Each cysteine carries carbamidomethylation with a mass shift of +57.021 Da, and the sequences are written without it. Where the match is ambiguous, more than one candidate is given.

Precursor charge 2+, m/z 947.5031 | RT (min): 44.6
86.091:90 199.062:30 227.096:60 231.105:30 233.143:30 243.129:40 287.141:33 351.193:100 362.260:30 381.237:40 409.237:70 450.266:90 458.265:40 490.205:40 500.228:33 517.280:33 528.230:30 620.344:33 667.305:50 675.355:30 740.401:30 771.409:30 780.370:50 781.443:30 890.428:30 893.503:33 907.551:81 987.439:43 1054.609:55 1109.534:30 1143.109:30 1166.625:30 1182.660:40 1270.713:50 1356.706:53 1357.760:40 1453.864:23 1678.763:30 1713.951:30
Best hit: (pyro)-QALLESSQFSSLGLVGFK
Confidence: 90%
Other possibilities: nothing close
PTMs: cyclisation to pyroglutamate on the N-terminus | Chemical formula: C87H136N20O27 | Backbone bonds with an ion: 5 of 17 | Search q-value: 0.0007 | Taxon: Helicobacter pylori | Residues whose order the peaks leave open: Q1-L4, F9-L14, V15-K18
Peak labels:
  409.237 b4
  450.266 y4
  1054.609 y10
  1182.660 y11
  1356.706 y13

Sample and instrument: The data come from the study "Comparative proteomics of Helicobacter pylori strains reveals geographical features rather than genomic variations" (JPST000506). Recorded for this sample: organism: Helicobacter pylori. Digestion was done with trypsin.